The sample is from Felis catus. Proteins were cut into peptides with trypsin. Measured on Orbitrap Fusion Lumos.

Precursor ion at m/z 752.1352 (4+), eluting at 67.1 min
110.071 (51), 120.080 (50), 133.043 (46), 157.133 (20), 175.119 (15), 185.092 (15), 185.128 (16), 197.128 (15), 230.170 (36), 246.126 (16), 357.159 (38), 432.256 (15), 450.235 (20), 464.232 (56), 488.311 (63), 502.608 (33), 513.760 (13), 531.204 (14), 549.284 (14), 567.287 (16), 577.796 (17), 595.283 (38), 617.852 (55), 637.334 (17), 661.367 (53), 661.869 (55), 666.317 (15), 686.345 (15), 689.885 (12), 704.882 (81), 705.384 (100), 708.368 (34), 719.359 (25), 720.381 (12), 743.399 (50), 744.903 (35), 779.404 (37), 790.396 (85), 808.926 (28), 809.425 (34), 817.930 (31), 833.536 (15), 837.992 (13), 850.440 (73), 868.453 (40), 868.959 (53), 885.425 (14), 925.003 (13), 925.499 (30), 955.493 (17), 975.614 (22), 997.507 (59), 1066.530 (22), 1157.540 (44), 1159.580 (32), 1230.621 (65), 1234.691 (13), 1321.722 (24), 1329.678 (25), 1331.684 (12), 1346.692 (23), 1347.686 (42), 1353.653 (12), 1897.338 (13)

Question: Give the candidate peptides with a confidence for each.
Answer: LASGEHIAAFC[Carbamidomethyl]LTEPSSGSDAASIK[TMT6plex]TR (confident)

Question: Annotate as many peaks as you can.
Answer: 175.119 y1; 833.536 y5; 975.614 y7; 488.311 y7^2; 1234.691 y10; 617.852 y10^2; 1321.722 y11; 661.367 y11^2; 704.882 y12^2; 502.608 y13^3; 817.930 y14^2; 868.453 y15^2; 925.003 y16^2; 719.359 y18^3; 185.128 b2; 595.283 b6; 708.368 b7; 779.404 b8; 850.440 b9; 997.507 b10; 1157.540 b11; 686.345 b13^2; 744.903 y13-NH3^2; 808.926 y14-H2O^2; 1353.653 b13-H2O; 157.133 a2; 567.287 a6; 185.092 internal PS; 531.204 internal PSSGSD; 110.071 imm H; 120.080 imm F; 133.043 imm C(cam); 230.170 tag ion; 661.869 y11^2 13C; 705.384 y12^2 13C; 809.425 y14-H2O^2 13C; 868.959 y15^2 13C